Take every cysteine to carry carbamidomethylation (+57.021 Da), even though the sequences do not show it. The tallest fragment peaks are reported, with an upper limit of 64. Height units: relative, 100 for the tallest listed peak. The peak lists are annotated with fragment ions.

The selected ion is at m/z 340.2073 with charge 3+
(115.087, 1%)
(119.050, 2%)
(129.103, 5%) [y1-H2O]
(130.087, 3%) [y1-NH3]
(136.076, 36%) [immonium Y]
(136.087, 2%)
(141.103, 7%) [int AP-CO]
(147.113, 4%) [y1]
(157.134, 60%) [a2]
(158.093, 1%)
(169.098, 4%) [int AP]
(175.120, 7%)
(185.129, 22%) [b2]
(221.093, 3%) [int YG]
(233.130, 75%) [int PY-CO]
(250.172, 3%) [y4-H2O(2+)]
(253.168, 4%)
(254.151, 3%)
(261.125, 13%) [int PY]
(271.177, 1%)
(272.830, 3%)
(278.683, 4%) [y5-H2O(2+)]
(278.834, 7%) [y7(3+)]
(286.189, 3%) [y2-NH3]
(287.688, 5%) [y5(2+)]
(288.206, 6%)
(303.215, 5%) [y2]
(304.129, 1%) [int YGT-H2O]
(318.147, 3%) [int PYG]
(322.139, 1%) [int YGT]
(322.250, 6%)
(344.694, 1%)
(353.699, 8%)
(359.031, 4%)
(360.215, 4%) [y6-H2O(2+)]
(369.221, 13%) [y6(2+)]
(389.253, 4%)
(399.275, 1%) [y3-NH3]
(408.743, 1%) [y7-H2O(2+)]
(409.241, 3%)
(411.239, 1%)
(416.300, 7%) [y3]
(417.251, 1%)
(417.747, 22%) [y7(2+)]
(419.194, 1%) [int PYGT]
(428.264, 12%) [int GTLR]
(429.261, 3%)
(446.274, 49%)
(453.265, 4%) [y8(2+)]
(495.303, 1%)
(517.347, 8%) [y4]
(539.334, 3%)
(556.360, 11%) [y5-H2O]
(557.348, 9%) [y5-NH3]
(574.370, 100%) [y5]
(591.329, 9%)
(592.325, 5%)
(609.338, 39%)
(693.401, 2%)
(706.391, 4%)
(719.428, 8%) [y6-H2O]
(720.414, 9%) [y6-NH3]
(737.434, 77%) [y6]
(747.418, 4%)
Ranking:
- LAPYGTLRK	firm
Calculated mass: 1017.5971 Da
Matched intensity: 76%
Bonds covered: 8 of 8
Order not shown by the fragments: none

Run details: Biological source: Homo sapiens. Ions fragmented via HCD.